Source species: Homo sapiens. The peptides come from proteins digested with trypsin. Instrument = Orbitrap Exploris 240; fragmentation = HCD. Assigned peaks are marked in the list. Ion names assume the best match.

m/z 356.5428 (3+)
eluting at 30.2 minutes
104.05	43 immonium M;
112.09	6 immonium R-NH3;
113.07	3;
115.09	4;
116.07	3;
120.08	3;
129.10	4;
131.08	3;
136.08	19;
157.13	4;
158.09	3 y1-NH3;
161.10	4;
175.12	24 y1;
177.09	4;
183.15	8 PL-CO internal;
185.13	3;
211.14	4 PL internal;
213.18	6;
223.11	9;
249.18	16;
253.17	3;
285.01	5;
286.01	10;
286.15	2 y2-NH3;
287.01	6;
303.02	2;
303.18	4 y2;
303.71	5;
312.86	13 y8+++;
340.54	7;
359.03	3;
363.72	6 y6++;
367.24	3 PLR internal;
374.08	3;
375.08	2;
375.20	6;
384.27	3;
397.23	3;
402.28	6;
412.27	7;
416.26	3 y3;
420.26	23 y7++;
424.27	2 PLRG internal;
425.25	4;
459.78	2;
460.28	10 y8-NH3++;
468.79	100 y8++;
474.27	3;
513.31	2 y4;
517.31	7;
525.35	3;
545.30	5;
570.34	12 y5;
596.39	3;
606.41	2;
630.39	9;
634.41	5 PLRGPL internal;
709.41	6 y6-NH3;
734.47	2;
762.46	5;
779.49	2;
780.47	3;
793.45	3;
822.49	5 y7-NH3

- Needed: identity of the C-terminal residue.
  R, that is, arginine.

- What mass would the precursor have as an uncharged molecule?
  From (m/z − 1.00728) × 3 we get 1066.607 Da.

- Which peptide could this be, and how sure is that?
    MPLRGPLQR (99%)